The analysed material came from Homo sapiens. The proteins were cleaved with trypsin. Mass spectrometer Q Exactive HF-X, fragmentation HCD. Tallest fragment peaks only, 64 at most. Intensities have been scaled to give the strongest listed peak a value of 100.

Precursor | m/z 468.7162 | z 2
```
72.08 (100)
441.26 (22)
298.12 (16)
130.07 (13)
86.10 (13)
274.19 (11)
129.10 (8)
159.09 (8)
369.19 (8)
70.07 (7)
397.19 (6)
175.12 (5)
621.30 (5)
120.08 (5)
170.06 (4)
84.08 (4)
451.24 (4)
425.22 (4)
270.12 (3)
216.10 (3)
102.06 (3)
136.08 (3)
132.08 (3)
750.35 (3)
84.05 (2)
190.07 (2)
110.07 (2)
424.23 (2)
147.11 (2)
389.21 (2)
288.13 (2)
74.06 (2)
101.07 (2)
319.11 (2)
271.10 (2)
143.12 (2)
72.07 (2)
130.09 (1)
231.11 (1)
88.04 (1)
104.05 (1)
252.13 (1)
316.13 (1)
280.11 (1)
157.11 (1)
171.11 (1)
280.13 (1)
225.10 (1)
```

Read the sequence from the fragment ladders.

Taking the precursor at m/z 468.7162 with its charge of 2+, we get a neutral mass of 935.418 Da.

Stepping through the y ions from the C-terminus, beginning from water plus a proton (19.018):
y1 175.12: +156.10 = R
y2 274.19: +99.07 = V
y3 389.21: +115.02 = D
y5 621.30: +232.09 = a gap that could be M + T
y6 750.35: +129.05 = E
The last y ion falls 186.08 short of MH+, which corresponds to W

What the steps support is WE(232.09 Da)DVR; they leave the rest open.

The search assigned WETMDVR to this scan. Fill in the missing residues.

- TM: calculated 232.088, observed 232.09
Its calculated mass is 935.417 Da, and the precursor gives 935.418.

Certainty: 99%
Fragment assignments: V immonium = 72.08, b2-H2O = 298.12, y2 = 274.19, W immonium = 159.09, y1 = 175.12, y5 = 621.30, E immonium = 102.06, y6 = 750.35, E-H2O immonium = 84.05, y3 = 389.21, a2 = 288.13, T immonium = 74.06, D immonium = 88.04, M immonium = 104.05, b2 = 316.13, y1-H2O = 157.11